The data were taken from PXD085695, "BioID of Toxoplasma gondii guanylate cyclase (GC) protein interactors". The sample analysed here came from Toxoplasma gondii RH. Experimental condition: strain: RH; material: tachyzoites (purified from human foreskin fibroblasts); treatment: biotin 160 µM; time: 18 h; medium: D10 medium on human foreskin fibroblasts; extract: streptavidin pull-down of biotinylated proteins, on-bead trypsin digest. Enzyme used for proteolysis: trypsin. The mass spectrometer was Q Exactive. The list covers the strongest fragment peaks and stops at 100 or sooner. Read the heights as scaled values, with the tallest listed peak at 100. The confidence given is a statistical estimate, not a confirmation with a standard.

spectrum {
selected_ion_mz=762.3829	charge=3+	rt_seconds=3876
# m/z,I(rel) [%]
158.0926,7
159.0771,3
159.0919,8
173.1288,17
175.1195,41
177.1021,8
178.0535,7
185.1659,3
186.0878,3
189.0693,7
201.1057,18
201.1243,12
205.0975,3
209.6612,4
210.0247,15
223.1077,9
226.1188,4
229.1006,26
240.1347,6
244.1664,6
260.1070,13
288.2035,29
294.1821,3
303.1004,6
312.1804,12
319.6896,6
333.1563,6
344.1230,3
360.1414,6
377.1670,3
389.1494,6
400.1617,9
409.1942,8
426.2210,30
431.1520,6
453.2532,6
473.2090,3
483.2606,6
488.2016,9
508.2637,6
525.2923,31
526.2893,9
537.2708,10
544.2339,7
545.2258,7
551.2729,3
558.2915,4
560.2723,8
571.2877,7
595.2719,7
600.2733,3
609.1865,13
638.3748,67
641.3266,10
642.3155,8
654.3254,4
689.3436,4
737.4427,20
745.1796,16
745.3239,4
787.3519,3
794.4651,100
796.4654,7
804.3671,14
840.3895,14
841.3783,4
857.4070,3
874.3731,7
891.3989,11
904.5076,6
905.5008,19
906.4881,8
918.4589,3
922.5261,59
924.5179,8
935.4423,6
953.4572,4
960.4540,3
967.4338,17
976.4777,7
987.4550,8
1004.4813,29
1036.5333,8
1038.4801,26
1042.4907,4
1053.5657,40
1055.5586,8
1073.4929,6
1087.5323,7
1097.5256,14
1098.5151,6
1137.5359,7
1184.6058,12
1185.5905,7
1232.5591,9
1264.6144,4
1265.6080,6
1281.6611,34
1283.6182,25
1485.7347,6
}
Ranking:
* ISGGNDKQGFPMMQGVLVNHR (near certain)
Molecular formula: C97H157N31O29S2
Calculated monoisotopic mass: 2284.1205 Da
Matched intensity: 60%
Bonds covered: 15 of 20
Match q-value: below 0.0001
Species: Toxoplasma gondii
Neutral mass: 2284.127 Da
Residues whose order the peaks leave open: I1-S2, G3-D6, K7-Q8
Annotation:
ion	m/z
y(7)	794.4651
y(5)	638.3748
y(8)	922.5261
y(1)	175.1195
y(9)	1053.5657
y(11)	1281.6611
y(4)	525.2923
y(3)	426.2210
b(10)	1004.4813
int. PM	229.1006
y(6)	737.4427
y(8)-NH3	905.5008
int. PM-CO	201.1057
a(2)	173.1288
b(9)-NH3	840.3895
y(2)	312.1804
y(10)	1184.6058
b(2)	201.1243
y(11)^2	641.3266
int. PMMQ	488.2016
b(12)	1232.5591
b(10)-NH3	987.4550
y(3)-NH3	409.1942
y(9)-NH3	1036.5333
int. PMMQG	545.2258
b(6)	544.2339
y(1)-NH3	158.0926
int. PMM	360.1414
y(13)	1485.7347
b(3)-H2O	240.1347
int. QGF	333.1563
y(4)-NH3	508.2637
y(8)-NH3^2	453.2532
y(5)^2	319.6896
y(11)-NH3	1264.6144
b(7)-H2O	654.3254
b(11)^2	551.2729
int. GGND	344.1230
y(3)-NH3^2	205.0975
b(9)	857.4070
int. QG	186.0878
Looks chimeric with: MGAEVAGDSIGDEFK [z=2] - b(2) 189.0693, b(3) 260.1070, y(2) 294.1821, b(4) 389.1494, y(5) 595.2719, y(9) 967.4338, y(10) 1038.4801